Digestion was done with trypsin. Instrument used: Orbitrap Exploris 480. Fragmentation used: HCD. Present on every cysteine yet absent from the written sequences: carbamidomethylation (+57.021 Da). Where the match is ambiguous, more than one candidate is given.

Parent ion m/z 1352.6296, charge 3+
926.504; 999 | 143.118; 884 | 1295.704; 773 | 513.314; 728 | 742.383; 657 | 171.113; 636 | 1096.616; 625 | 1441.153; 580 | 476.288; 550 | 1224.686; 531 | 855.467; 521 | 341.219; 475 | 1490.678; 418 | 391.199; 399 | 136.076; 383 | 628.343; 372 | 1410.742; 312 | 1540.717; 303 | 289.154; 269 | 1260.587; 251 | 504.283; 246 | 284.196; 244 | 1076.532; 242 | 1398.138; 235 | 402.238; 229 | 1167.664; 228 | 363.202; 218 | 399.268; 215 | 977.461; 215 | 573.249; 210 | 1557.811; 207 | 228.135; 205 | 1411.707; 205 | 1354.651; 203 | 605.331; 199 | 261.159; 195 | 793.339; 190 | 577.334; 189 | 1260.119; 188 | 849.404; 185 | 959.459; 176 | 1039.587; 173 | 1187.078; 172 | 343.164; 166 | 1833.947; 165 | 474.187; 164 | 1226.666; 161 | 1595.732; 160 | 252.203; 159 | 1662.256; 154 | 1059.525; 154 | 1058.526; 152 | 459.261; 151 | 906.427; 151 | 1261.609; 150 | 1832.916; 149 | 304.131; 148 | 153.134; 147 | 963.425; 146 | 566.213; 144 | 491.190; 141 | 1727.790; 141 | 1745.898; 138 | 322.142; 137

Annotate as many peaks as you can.
136.076 -> imm(Y), 143.118 -> a2, 153.134 -> y1, 171.113 -> b2, 228.135 -> internal QV, 252.203 -> y2, 284.196 -> b3, 304.131 -> internal GYT-H2O, 322.142 -> internal GYT, 341.219 -> b4, 343.164 -> internal DQV, 399.268 -> y3, 474.187 -> internal TEDQ, 476.288 -> a5, 491.190 -> internal NDNF, 504.283 -> b5, 513.314 -> y4, 577.334 -> a6, 605.331 -> b6, 628.343 -> y5, 742.383 -> y6, 849.404 -> b8, 855.467 -> y7, 926.504 -> y8, 959.459 -> b9-H2O, 977.461 -> b9, 1039.587 -> y9, 1058.526 -> b10-H2O, 1059.525 -> b10-H2O M+1, 1076.532 -> b10, 1096.616 -> y10, 1167.664 -> y11, 1224.686 -> y12, 1260.119 -> y24 2+, 1295.704 -> y13, 1410.742 -> y14, 1441.153 -> y27 2+, 1490.678 -> y28 2+, 1557.811 -> y15, 1595.732 -> y30-NH3 2+, 1745.898 -> y17, 1832.916 -> y18

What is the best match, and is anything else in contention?
GILGYTEDQVVSCDFNSNSHSSTFDAGAGIALNDNFVK[+6.0201], 99%

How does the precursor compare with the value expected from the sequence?
Theoretical m/z = 1352.6268, thus error = +2.1 ppm.

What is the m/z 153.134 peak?
At m/z 153.134: y1, corresponding to the last residue (K), charge 1+.